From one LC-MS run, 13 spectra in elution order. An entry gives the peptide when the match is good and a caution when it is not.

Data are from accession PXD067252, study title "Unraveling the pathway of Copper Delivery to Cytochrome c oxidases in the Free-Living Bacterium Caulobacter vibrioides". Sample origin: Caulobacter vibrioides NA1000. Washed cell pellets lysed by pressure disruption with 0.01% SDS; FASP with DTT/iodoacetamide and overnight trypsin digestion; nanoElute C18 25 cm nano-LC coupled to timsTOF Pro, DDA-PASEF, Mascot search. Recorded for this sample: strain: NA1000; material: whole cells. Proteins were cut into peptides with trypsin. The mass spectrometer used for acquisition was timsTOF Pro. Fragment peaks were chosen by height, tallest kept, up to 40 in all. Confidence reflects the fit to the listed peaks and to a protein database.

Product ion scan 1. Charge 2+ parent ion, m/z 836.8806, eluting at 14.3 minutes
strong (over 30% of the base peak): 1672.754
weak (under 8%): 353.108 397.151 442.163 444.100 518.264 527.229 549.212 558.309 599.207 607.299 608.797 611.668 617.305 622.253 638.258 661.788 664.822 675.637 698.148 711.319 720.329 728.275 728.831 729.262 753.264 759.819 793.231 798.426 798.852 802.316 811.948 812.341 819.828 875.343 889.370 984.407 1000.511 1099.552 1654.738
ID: SEQN[+0.9840]NTAEHSTGQLR (65%); alternatively SEQ[+0.9840]NNTAEHSTGQLR (5%); alternatively something else (30%)
The peaks do not settle the modification site.
Annotated peaks (first sequence): {"798.426": "y7+", "1099.552": "y10+", "607.299": "y11++", "664.822": "y12++", "728.831": "y13++", "875.343": "b8+", "720.329": "y13-NH3++", "442.163": "b4-H2O+", "728.275": "b7-H2O+", "729.262": "b7-NH3+", "1672.754": "parent+"}

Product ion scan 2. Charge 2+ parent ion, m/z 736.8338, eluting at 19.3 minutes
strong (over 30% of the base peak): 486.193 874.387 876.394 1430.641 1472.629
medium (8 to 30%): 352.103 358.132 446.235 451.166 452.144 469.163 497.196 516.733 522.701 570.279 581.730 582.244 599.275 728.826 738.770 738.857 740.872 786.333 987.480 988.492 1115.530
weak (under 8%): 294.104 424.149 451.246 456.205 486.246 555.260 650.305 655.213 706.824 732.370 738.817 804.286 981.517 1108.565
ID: NNEQLPQ[+0.9840]DSAEAR (80%); alternatively something else (20%)
Annotated peaks: {"446.235": "y4+", "874.387": "y8+", "987.480": "y9+", "1115.530": "y10+", "358.132": "b3+", "486.193": "b4+", "599.275": "b5+", "469.163": "b4-NH3+"}

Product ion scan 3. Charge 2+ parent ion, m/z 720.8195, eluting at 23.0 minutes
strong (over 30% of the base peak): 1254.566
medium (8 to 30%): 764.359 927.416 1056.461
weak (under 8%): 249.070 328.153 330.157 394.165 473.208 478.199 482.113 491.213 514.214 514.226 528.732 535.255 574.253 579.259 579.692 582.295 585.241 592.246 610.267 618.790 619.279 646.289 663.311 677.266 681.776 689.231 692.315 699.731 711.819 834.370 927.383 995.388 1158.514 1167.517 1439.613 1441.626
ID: GEPTEYTQN[+0.9840]C[+57.0215]IK (95%)
Modified residues: deamidation on N9 and carbamidomethylation on C10
Calculated mass: 1439.6239 Da
Bonds covered: 8 of 11
Protein: SapC surface layer protein (CCNA_00215, A0A0H3C4Q7)
Order not shown by the fragments: N9-K12
Annotated peaks: {"535.255": "y4+", "663.311": "y5+", "764.359": "y6+", "927.416": "y7+", "1056.461": "y8+", "528.732": "y8++", "579.259": "y9++", "1254.566": "y10+", "692.315": "y11++", "514.214": "b5+", "677.266": "b6+", "646.289": "y5-NH3+", "618.790": "y10-H2O++", "619.279": "y10-NH3++", "711.819": "parent-H2O++", "491.213": "internal PTEY"}

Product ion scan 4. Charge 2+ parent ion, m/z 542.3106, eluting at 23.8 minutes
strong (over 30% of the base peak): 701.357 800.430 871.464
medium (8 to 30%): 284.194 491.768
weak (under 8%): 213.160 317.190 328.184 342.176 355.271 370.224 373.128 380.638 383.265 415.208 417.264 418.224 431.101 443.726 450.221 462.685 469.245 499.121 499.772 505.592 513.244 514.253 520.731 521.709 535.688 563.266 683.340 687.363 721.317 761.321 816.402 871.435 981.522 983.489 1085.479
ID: LVAVETT[-18.0106]AAAR (15%); alternatively LVAVET[-18.0106]TAAAR (15%); alternatively LVAVE[-18.0106]TTAAAR (5%); alternatively something else (65%)
The peaks do not settle the modification site.
Annotated peaks (first sequence): {"317.190": "y3+", "701.357": "y7+", "800.430": "y8+", "871.464": "y9+", "213.160": "b2+", "284.194": "b3+", "383.265": "b4+", "683.340": "y7-H2O+", "342.176": "y7-H2O++", "355.271": "a4+"}

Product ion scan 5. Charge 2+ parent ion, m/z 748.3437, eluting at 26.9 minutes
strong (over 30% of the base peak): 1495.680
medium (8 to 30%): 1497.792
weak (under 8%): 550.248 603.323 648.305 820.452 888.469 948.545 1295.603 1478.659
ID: AEYEDREELWR (90%)
Modified residues: none
Calculated mass: 1494.6739 Da
Bonds covered: 3 of 10
Protein: GTP pyrophosphokinase rsh (spoT, A0A0H3C9W6)
Order not shown by the fragments: A1-E2, Y3-D5, R6-E7, E8-R11
Annotated peaks: {"603.323": "y4+", "888.469": "y6+", "1295.603": "y9+", "648.305": "y9++", "1495.680": "parent+"}

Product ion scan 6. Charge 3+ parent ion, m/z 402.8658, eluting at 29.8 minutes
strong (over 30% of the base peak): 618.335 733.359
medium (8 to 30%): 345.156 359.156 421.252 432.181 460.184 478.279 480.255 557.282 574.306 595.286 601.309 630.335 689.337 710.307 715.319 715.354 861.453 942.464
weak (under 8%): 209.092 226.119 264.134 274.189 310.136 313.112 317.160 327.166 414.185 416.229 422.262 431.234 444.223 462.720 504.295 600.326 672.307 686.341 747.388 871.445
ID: TDKDWT[-18.0106]GFVR (25%); alternatively T[-18.0106]DKDWTGFVR (10%); alternatively something else (65%)
The peaks do not settle the modification site.
Annotated peaks (first sequence): {"274.189": "y2+", "421.252": "y3+", "478.279": "y4+", "747.388": "y6+", "327.166": "b3-H2O+"}

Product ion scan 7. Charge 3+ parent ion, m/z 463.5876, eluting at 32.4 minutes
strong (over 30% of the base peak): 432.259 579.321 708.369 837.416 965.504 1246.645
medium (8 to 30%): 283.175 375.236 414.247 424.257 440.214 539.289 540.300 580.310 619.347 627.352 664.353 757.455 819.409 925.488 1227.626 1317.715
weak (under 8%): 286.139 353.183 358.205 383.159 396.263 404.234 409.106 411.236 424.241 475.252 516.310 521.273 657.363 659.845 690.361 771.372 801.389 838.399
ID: AVS[-18.0106]ALKEEFGSLR (80%); alternatively something else (20%)
Annotated peaks: {"375.236": "y3+", "432.259": "y4+", "579.321": "y5+", "708.369": "y6+", "837.416": "y7+", "965.504": "y8+", "1317.715": "y12+", "424.257": "b5+", "358.205": "y3-NH3+", "414.247": "y4-H2O+", "690.361": "y6-H2O+", "819.409": "y7-H2O+", "396.263": "a5+"}

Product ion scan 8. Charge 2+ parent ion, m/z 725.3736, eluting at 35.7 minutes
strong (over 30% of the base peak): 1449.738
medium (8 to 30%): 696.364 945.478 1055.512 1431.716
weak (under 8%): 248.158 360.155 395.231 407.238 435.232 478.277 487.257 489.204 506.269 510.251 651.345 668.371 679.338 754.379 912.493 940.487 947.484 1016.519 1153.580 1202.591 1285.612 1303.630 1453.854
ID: RPAELEPFDFTK (90%)
Modified residues: none
Calculated mass: 1448.7300 Da
Bonds covered: 5 of 11
Protein: M61 glycyl aminopeptidase (CCNA_02622, A0A0H3CCL1)
Order not shown by the fragments: R1-E6, P7-F8
Annotated peaks: {"248.158": "y2+", "395.231": "y3+", "510.251": "y4+", "754.379": "y6+", "696.364": "b6+", "940.487": "b8+", "1055.512": "b9+", "1202.591": "b10+", "1303.630": "b11+", "679.338": "b6-NH3+", "1285.612": "b11-H2O+", "668.371": "a6+", "912.493": "a8+", "1449.738": "parent+", "360.155": "internal PFD", "487.257": "internal LEPF"}

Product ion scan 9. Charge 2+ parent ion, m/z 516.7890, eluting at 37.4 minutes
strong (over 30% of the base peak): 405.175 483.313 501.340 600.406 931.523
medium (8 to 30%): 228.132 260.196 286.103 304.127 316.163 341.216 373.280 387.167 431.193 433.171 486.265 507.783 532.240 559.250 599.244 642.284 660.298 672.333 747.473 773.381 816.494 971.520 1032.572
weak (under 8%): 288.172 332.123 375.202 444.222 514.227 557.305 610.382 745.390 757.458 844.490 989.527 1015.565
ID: TDS[-18.0106]FVQILK (85%); alternatively something else (15%)
Modified residues: dehydration on S3
Calculated mass: 1031.5651 Da
Bonds covered: 7 of 8
Protein: SapC surface layer protein (CCNA_00215, A0A0H3C4Q7)
Order not shown by the fragments: L8-K9
Annotated peaks: {"260.196": "y2+", "373.280": "y3+", "501.340": "y4+", "600.406": "y5+", "747.473": "y6+", "816.494": "y7+", "931.523": "y8+", "286.103": "b3+", "433.171": "b4+", "532.240": "b5+", "660.298": "b6+", "773.381": "b7+", "514.227": "b5-H2O+", "642.284": "b6-H2O+", "405.175": "a4+", "745.390": "a7+", "507.783": "parent-H2O++", "1032.572": "parent+", "228.132": "internal VQ", "316.163": "internal S[-18.0106]FV", "332.123": "internal DS[-18.0106]F", "341.216": "internal VQI", "375.202": "internal FVQ", "431.193": "internal DS[-18.0106]FV", "444.222": "internal S[-18.0106]FVQ"}

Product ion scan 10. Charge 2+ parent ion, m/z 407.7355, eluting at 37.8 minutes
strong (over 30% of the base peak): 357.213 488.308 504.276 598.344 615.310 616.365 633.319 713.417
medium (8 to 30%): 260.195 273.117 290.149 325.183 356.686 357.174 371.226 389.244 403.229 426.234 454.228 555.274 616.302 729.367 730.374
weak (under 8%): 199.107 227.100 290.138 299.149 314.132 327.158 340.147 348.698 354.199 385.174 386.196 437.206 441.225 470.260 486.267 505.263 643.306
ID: TPQVELK (99%)
Modified residues: none
Calculated mass: 813.4596 Da
Bonds covered: 5 of 6
Order not shown by the fragments: L6-K7
Annotated peaks: {"260.195": "y2+", "389.244": "y3+", "488.308": "y4+", "616.365": "y5+", "713.417": "y6+", "357.213": "y6++", "199.107": "b2+", "426.234": "b4+", "555.274": "b5+", "371.226": "y3-H2O+", "348.698": "y6-NH3++", "325.183": "internal PQV", "357.174": "internal QVE", "454.228": "internal PQVE", "470.260": "internal QVEL"}

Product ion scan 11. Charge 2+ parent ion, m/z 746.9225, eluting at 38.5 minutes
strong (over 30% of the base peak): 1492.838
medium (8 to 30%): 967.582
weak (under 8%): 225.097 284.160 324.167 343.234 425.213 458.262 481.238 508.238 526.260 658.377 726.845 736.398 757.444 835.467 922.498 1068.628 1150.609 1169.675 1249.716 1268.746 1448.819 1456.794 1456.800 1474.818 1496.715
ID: no peptide assigned

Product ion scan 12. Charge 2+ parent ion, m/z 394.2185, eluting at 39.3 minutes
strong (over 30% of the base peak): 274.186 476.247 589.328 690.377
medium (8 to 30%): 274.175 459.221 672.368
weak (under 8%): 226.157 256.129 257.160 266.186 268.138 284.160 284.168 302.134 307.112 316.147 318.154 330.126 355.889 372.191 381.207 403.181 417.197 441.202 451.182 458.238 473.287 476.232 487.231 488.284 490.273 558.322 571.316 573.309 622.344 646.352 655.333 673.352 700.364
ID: PTISDVR (98%)
Modified residues: none
Calculated mass: 786.4236 Da
Bonds covered: 4 of 6
Protein: TonB-dependent outer membrane receptor ChvT (chvT, A0A0H3CCA6)
Order not shown by the fragments: S4-D5, V6-R7
Annotated peaks: {"274.186": "y2+", "476.247": "y4+", "589.328": "y5+", "690.377": "y6+", "257.160": "y2-NH3+", "372.191": "y3-NH3+", "458.238": "y4-H2O+", "459.221": "y4-NH3+", "571.316": "y5-H2O+", "672.368": "y6-H2O+", "673.352": "y6-NH3+", "381.207": "b4-H2O+", "302.134": "internal SDV", "417.197": "internal TISD"}

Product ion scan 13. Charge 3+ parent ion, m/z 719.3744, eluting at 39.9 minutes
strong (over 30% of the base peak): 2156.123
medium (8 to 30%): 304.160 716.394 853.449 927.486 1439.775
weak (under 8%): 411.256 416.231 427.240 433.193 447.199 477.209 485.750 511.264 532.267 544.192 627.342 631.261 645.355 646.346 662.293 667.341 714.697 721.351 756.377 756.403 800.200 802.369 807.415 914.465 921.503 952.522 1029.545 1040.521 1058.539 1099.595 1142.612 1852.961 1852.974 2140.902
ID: RLLEN[+0.9840]GANTSFVHALLDER (90%)
Modified residues: deamidation on N5
Calculated mass: 2155.1022 Da
Bonds covered: 9 of 18
Protein: Bifunctional protein PutA (putA, A0A0H3C5Q1)
Order not shown by the fragments: R1-N5, G6-T9, L16-D17, E18-R19
Annotated peaks: {"304.160": "y2+", "532.267": "y4+", "645.355": "y5+", "716.394": "y6+", "853.449": "y7+", "952.522": "y8+", "1099.595": "y9+", "627.342": "b5+", "485.750": "b9++", "756.377": "b14++", "1852.961": "b17+", "667.341": "b6-NH3+", "1040.521": "b10-NH3+"}